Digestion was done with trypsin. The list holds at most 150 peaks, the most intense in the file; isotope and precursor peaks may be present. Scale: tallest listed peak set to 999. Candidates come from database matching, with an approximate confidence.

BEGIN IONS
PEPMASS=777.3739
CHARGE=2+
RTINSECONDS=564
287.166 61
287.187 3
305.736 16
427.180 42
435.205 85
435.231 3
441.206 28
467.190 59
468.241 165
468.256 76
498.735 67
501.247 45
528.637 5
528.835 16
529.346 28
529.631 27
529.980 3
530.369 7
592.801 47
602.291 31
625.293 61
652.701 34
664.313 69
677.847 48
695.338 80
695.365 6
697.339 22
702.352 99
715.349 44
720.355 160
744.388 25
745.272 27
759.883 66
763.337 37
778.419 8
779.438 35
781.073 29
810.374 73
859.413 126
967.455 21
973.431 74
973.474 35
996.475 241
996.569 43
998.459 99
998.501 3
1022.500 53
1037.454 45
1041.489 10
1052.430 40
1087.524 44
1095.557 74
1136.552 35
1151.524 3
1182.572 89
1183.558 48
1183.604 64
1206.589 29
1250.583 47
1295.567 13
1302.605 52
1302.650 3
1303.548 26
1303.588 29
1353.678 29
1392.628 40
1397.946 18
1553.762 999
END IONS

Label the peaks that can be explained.
y4+ at 468.241; y6+ at 744.388; y7+ at 859.413; y8+ at 996.475; y8++ at 498.735; y9+ at 1095.557; y10+ at 1182.572; y13++ at 720.355; b7+ at 695.338; b8+ at 810.374; b9+ at 973.431; b11++ at 625.293; y3-H2O+ at 287.166; b5-H2O+ at 441.206; b12-H2O+ at 1302.605; b12-NH3+ at 1303.588

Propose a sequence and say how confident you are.
NSGLSVHDYLYASK (prob. 99%)

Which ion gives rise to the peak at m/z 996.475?
The m/z 996.475 peak is y8+, meaning the last 8 residues (HDYLYASK), charge 1+.